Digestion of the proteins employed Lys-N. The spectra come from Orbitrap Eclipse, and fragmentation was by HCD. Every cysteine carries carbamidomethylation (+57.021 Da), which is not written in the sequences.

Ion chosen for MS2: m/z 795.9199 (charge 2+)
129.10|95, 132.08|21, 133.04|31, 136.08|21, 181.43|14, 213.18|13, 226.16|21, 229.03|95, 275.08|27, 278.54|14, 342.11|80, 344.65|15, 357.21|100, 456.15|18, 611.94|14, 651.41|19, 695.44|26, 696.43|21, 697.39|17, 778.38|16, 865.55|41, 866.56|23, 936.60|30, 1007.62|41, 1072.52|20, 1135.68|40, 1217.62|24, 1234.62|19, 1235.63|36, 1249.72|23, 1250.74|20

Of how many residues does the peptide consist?
It contains 14 residues.

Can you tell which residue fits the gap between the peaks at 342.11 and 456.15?
Taking the difference yields 114.04, in agreement with asparagine (N), residue mass 114.04.

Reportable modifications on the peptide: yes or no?
No, none to report.

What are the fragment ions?
342.11 y2 +CY, 456.15 y3 +N, 1234.62 y11, 357.21 b3 +KLD, 695.44 b6 +PKI, 865.55 b8 +AV, 936.60 b9 +A, 1007.62 b10 +A, 1135.68 b11 +Q, 1249.72 b12 +N, 226.16 internal-PK, 275.08 internal-NC, 133.04 imm. C(cam), 136.08 imm. Y

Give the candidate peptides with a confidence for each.
* KLDPKIAVAAQNCY - 99%

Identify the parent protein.
Triosephosphate isomerase (TPI1, P60174), residues 55 to 68.